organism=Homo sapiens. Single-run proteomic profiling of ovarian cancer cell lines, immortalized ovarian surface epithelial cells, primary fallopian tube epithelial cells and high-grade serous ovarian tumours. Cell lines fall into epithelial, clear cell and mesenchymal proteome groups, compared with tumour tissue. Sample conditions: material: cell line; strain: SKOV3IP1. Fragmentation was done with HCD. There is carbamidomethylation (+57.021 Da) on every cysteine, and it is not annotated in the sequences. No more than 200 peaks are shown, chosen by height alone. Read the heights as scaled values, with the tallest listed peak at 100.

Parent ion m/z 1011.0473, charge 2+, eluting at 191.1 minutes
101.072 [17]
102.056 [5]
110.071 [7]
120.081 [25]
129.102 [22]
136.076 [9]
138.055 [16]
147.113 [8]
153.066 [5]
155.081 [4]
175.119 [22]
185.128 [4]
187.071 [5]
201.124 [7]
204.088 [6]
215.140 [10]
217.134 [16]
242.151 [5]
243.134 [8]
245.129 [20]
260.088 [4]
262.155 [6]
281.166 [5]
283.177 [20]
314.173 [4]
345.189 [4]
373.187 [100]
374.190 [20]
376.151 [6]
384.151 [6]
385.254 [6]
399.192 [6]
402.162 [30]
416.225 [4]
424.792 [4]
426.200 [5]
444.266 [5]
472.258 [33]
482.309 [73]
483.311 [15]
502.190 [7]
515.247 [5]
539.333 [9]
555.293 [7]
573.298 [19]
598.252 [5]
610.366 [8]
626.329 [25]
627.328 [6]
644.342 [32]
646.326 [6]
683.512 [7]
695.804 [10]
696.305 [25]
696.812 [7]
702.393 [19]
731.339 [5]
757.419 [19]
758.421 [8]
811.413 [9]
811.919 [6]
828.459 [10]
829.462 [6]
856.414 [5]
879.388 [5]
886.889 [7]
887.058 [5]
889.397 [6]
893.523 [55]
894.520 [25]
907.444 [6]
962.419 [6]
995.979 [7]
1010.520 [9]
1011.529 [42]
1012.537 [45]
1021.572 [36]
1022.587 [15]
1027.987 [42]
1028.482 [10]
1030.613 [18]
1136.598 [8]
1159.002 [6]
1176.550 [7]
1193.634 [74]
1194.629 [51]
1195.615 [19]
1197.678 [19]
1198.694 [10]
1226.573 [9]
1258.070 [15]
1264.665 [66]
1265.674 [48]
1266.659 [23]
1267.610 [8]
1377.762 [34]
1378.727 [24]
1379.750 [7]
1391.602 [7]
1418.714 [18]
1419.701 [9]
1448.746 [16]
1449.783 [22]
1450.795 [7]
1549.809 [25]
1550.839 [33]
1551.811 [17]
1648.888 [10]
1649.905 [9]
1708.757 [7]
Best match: PFQVTALAGDQPSVQPPLR
Match confidence: confident, 99%
Modified residues: none
Monoisotopic mass: 2020.0742 Da
Precursor mass error: +2.9 ppm
Intensity explained: 52%
Backbone bonds with an ion: 14 of 18
Protein: Filamin-A (FLNA, P21333)
Organism: Homo sapiens
Order not shown by the fragments: P1-F2, P12-V14, P17-L18
Labelled peaks: 101.072 -> imm. Q; 120.081 -> imm. F; 175.119 -> y1; 185.128 -> internal AL; 201.124 -> internal VT; 217.134 -> a2; 242.151 -> internal LAG; 245.129 -> b2; 345.189 -> a3; 373.187 -> b3; 374.190 -> b3 iso1; 385.254 -> y3; 472.258 -> b4; 482.309 -> y4; 483.311 -> y4 iso1; 555.293 -> b5-H2O; 573.298 -> b5; 610.366 -> y5; 626.329 -> b6-H2O; 627.328 -> b6-H2O iso1; 644.342 -> b6; 757.419 -> b7; 758.421 -> b7 iso1; 828.459 -> b8; 829.462 -> b8 iso1; 893.523 -> y8; 894.520 -> y8 iso1; 1021.572 -> y9; 1136.598 -> y10; 1193.634 -> y11; 1194.629 -> y11 iso1; 1264.665 -> y12; 1265.674 -> y12 iso1; 1377.762 -> y13; 1549.809 -> y15; 1648.888 -> y16